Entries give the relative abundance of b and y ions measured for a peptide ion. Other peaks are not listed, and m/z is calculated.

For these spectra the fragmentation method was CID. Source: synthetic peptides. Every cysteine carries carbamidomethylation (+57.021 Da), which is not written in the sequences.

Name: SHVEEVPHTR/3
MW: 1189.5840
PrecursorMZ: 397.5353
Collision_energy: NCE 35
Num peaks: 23
175.119 61 y1
207.116 172 y3++
225.098 585 b2
227.108 20 b4++
255.643 818 y4++
276.167 141 y2
291.630 20 b5++
305.177 272 y5++
324.167 242 b3
341.164 40 b6++
369.698 101 y6++
389.690 61 b7++
413.226 242 y3
434.220 161 y7++
453.209 71 b4
458.220 121 b8++
483.754 696 y8++
508.743 30 b9++
510.278 999 y4
582.252 504 b5
609.347 91 y5
681.320 252 b6
738.389 111 y6

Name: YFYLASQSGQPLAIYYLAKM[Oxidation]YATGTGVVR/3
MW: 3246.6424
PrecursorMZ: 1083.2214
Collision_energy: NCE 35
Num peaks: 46
311.139 20 b2
380.719 10 y8++
430.277 10 y4
474.202 80 b3
587.286 60 b4
588.346 40 y6
658.324 90 b5
689.394 30 y7
691.877 10 y13++
745.356 50 b6
760.431 40 y8
773.408 40 y14++
854.940 40 y15++
873.414 70 b7
911.482 70 y16++
923.495 30 y9
947.001 70 y17++
960.446 100 b8
1003.543 60 y18++
1017.468 40 b9
1052.069 679 y19++
1070.530 40 y10
1116.098 120 y20++
1144.609 729 y21++
1145.526 549 b10
1163.085 20 b20++
1188.125 999 y22++
1198.625 30 y11
1244.616 60 b21++
1252.154 420 y23++
1269.662 30 y12
1280.135 40 b22++
1295.670 999 y24++
1330.659 20 b23++
1331.189 699 y25++
1355.663 40 b12
1359.170 10 b24++
1382.746 20 y13
1387.731 390 y26++
1409.693 20 b25++
1426.700 10 b13
1438.204 20 b26++
1469.263 110 y27++
1487.738 10 b27++
1537.273 10 b28++
1539.784 10 b14

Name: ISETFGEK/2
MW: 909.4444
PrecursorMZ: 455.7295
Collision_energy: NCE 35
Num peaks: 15
147.113 10 y1
201.123 260 b2
276.155 50 y2
330.166 10 b3
333.177 70 y3
355.671 10 y6++
399.187 30 y7++
431.214 30 b4
480.245 60 y4
578.282 10 b5
581.293 230 y5
635.304 20 b6
710.336 999 y6
764.346 40 b7
797.368 749 y7

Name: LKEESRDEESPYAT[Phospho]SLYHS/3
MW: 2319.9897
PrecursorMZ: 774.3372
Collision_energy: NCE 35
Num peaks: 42
242.186 110 b2
243.109 120 y2
294.155 30 b5++
371.229 120 b3
372.206 30 b6++
394.155 30 y6++
406.172 180 y3
429.719 170 b7++
494.241 130 b8++
500.271 70 b4
511.205 400 y8++
519.256 100 y4
558.762 420 b9++
559.731 430 y9++
587.304 70 b5
602.278 999 b10++
603.247 210 y10++
606.288 420 y5
650.804 410 b11++
667.769 160 y11++
732.336 440 b12++
743.405 410 b6
767.855 40 b13++
787.302 70 y6
789.803 30 y13++
858.339 280 y7
867.854 50 y14++
901.878 60 b15++
911.370 140 y15++
958.420 170 b16++
975.891 60 y16++
987.474 120 b8
1021.403 220 y8
1040.413 789 y17++
1108.481 60 b18++
1116.517 210 b9
1118.455 410 y9
1203.549 450 b10
1205.487 200 y10
1300.602 40 b11
1334.530 20 y11
1463.573 40 y12

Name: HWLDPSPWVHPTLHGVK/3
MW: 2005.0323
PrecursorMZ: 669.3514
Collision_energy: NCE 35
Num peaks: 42
246.181 31 y2
276.632 31 b4++
277.176 125 y5++
303.203 31 y3
324.146 219 b2
325.158 31 b5++
327.700 16 y6++
368.674 47 b6++
376.227 47 y7++
417.201 94 b7++
437.230 47 b3
440.262 47 y4
444.756 140 y8++
494.290 109 y9++
510.240 94 b8++
552.257 297 b4
553.346 94 y5
559.775 140 b9++
587.330 312 y10++
628.304 203 b10++
635.856 234 y11++
649.309 109 b5
654.393 343 y6
676.830 47 b11++
679.372 62 y12++
727.899 999 y13++
736.341 94 b6
751.446 453 y7
783.896 234 b13++
785.412 187 y14++
833.394 62 b7
841.954 640 y15++
852.426 94 b14++
880.936 94 b15++
888.505 219 y8
930.471 140 b16++
934.994 234 y16++
987.573 47 y9
1019.473 78 b8
1118.542 125 b9
1173.653 31 y10
1270.705 16 y11

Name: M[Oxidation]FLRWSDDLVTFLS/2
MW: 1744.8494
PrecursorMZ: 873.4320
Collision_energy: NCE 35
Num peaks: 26
366.202 27 y3
467.250 110 y4
476.721 14 b7++
534.234 14 b8++
564.296 55 b4
566.318 55 y5
590.776 82 b9++
640.311 137 b10++
669.838 41 y11++
679.403 55 y6
690.834 260 b11++
726.380 96 y12++
750.376 178 b5
764.369 465 b12++
794.429 68 y7
799.914 164 y13++
820.911 999 b13++
837.408 150 b6
952.435 68 b7
996.488 14 y9
1067.462 55 b8
1180.546 137 b9
1182.568 27 y10
1279.614 479 b10
1380.662 137 b11
1527.730 27 b12

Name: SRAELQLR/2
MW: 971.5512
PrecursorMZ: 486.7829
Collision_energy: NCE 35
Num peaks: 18
175.119 310 y1
244.140 180 b2
265.176 30 y4++
279.156 10 b5++
288.203 160 y2
315.178 50 b3
343.185 60 b6++
365.216 20 y6++
399.727 80 b7++
416.262 250 y3
443.267 130 y7++
444.220 549 b4
529.346 749 y4
557.304 220 b5
658.388 310 y5
685.363 589 b6
729.425 999 y6
798.447 430 b7

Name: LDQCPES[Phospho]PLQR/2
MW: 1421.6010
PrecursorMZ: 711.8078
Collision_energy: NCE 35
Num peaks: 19
303.178 50 y2
340.660 20 y5++
357.177 90 b3
405.181 30 y6++
416.262 10 y3
453.708 60 y7++
513.314 240 y4
517.208 330 b4
533.723 30 y8++
597.752 230 y9++
614.260 410 b5
655.266 330 y10++
680.313 999 y5
743.303 60 b6
809.355 70 y6
906.408 669 y7
1066.439 80 y8
1120.438 20 b9
1248.497 30 b10

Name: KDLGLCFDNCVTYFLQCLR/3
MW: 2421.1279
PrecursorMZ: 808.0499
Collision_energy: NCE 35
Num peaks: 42
288.203 60 y2
345.192 20 y5++
357.213 20 b3
414.235 20 b4
418.726 50 y6++
448.234 480 y3
500.258 130 y7++
527.319 260 b5
532.247 20 b9++
550.781 200 y8++
576.292 999 y4
600.316 30 y9++
612.263 180 b10++
661.797 170 b11++
680.331 30 y10++
687.349 100 b6
689.376 829 y5
737.352 60 y11++
793.853 120 b13++
794.866 220 y12++
834.418 80 b7
836.445 979 y6
867.387 529 b14++
868.400 340 y13++
923.929 629 b15++
948.416 180 y14++
949.445 140 b8
987.958 519 b16++
999.508 470 y7
1004.958 10 y15++
1033.468 30 y16++
1063.488 40 b9
1067.973 250 b17++
1090.010 20 y17++
1100.556 759 y8
1124.515 500 b18++
1199.624 80 y9
1223.518 50 b10
1322.587 150 b11
1423.634 70 b12
1586.698 40 b13
1588.725 30 y12

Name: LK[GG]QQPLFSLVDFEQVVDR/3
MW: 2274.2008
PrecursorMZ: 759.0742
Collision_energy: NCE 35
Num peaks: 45
242.648 20 b3++
290.146 400 y2
355.203 10 b5++
356.229 60 b2
389.214 330 y3
411.745 40 b6++
446.730 70 y7++
484.288 80 b3
485.279 120 b7++
488.283 300 y4
504.243 30 y8++
528.795 100 b8++
553.777 120 y9++
585.338 490 b9++
610.320 60 y10++
612.346 230 b4
616.341 330 y5
634.872 430 b10++
653.836 100 y11++
692.385 420 b11++
709.399 50 b5
727.370 110 y12++
745.384 270 y6
765.919 20 b12++
783.912 10 y13++
822.483 130 b6
830.441 170 b13++
832.438 110 y14++
892.452 290 y7
894.470 160 b14++
896.467 30 y15++
944.004 599 b15++
960.497 70 y16++
969.552 140 b7
993.538 999 b16++
1007.479 909 y8
1051.052 310 b17++
1056.584 60 b8
1106.548 450 y9
1169.668 80 b9
1219.632 40 y10
1268.736 30 b10
1306.664 50 y11
1383.763 20 b11
1453.732 20 y12

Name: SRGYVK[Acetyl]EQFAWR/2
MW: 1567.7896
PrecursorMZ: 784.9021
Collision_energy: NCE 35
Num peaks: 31
244.140 90 b2
301.162 60 b3
361.198 190 y2
367.203 20 b6++
418.706 90 y6++
431.725 30 b7++
432.235 150 y3
464.225 80 b4
495.754 30 b8++
503.759 40 y7++
553.293 80 y8++
563.294 250 b5
569.288 50 b9++
579.304 290 y4
604.807 30 b10++
634.825 40 y9++
663.336 50 y10++
697.846 80 b11++
707.362 999 y5
733.399 310 b6
741.386 849 y11++
836.405 490 y6
862.442 839 b7
990.500 300 b8
1006.510 969 y7
1105.579 410 y8
1137.569 310 b9
1208.606 709 b10
1268.642 130 y9
1325.664 949 y10
1394.685 599 b11

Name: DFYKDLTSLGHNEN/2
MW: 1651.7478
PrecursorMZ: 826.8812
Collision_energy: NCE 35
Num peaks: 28
263.103 30 b2
376.146 40 y3
426.166 40 b3
485.729 10 b8++
513.205 80 y4
554.261 50 b4
570.227 240 y5
614.302 80 y11++
639.312 70 b11++
669.288 140 b5
683.311 140 y6
695.833 160 y12++
696.333 340 b12++
760.854 999 b13++
769.368 330 y13++
770.343 480 y7
782.372 140 b6
871.390 170 y8
883.420 110 b7
970.452 50 b8
984.474 100 y9
1083.536 190 b9
1099.501 180 y10
1140.557 50 b10
1227.596 50 y11
1277.616 90 b11
1390.660 10 y12
1391.659 20 b12